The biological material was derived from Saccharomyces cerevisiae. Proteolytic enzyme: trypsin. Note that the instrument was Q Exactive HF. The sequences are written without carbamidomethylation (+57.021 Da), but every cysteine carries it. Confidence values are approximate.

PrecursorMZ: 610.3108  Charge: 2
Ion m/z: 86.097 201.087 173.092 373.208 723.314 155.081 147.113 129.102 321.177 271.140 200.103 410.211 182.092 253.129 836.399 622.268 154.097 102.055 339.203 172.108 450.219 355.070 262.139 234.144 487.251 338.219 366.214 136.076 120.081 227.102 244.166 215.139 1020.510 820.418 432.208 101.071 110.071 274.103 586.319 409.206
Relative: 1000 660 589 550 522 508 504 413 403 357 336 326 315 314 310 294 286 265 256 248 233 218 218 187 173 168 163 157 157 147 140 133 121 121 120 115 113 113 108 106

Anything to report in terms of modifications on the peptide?
Modifications to report: none.

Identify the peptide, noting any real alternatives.
QAAILTGDESSK (99%)

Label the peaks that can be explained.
{"Imm-L/I": 86.097, "a1": 101.071, "Imm-E": 102.055, "y1-H2O": 129.102, "y1": 147.113, "a2": 172.108, "b2-H2O": 182.092, "b2": 200.103, "internal-LT": 215.139, "y2": 234.144, "b3-H2O": 253.129, "b3": 271.140, "internal-TGD": 274.103, "y3": 321.177, "b4-H2O": 366.214, "y4-H2O": 432.208, "y4": 450.219, "y6": 622.268, "y7": 723.314, "y8": 836.399, "y10": 1020.510}

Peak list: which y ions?
y1, y2, y3, y4, y6, y7, y8 and y10.

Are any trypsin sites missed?
Zero missed sites.

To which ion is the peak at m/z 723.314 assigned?
The ion at m/z 723.314 is y7, corresponding to the last 7 residues (TGDESSK), charge 1+.

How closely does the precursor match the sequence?
Calc. m/z 610.3119, error -1.8 ppm.